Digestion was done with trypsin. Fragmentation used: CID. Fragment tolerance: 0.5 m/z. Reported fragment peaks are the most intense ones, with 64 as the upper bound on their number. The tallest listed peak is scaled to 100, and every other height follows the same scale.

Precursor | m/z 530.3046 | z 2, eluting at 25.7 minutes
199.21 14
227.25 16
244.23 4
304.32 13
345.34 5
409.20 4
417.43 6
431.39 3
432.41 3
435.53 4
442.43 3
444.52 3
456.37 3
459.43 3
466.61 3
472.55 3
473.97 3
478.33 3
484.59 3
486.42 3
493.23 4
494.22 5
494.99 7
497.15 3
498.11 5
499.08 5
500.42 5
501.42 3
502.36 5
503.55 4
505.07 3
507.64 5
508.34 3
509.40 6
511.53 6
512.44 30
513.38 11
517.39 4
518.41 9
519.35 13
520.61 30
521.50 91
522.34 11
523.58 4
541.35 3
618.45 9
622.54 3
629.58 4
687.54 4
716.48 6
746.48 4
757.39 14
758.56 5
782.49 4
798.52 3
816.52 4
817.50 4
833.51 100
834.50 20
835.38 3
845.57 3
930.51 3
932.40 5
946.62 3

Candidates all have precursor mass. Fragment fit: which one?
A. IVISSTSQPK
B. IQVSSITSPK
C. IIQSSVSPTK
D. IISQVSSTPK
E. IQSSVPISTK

D fits best. The number of matched b and y ions is 6 for A, 5 for B, 9 for C, 14 for D and 2 for E.

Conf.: secure
Ion assignments: a2 = 199.21, b2 = 227.25, y2 = 244.23, y3 = 345.34, b4 = 442.43, y5-NH3 = 502.36, y5 = 519.35, p-H2O++ = 521.50, b5 = 541.35, y6 = 618.45, y7 = 746.48, b8-H2O = 798.52, y8 = 833.51, y8 13C = 834.50, y9 = 946.62